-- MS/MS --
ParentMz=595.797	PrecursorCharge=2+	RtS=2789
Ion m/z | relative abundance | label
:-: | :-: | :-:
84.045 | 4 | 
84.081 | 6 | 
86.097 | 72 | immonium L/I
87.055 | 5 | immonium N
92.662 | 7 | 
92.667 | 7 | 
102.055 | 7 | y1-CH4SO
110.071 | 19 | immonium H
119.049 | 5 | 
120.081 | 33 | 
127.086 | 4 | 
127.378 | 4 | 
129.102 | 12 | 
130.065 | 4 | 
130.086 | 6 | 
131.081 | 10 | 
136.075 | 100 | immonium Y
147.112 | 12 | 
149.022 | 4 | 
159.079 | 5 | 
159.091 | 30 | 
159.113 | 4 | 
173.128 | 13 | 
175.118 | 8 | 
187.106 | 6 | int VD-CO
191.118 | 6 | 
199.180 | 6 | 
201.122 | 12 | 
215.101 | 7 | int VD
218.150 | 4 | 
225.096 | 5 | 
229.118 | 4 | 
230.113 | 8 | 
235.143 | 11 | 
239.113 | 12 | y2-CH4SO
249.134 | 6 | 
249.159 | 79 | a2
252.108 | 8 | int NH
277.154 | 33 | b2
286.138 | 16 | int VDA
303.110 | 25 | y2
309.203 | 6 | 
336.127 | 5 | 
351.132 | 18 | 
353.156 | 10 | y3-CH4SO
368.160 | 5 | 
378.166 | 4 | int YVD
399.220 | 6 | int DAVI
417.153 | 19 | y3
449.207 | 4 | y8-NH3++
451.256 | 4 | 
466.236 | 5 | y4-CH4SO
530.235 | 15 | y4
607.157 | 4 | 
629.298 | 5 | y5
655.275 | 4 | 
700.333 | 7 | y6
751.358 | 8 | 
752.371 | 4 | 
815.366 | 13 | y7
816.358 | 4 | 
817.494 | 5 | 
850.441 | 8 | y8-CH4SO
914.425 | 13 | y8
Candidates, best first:
* IYVDAVINHM(+15.99), highly likely, 95%
Modifications: oxidation on M10
Molecular formula: C53H83N13O16S
Share of listed intensity explained: 62%
Precursor neutral mass: 1189.579 Da
Termini: one end was not made by the enzyme

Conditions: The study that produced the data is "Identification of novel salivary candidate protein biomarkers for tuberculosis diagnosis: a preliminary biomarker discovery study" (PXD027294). The sample analysed here came from Homo sapiens. Conditions of this sample: material: saliva. The protein sample was treated with trypsin for digestion. Spectra from Q Exactive, fragmentation method HCD.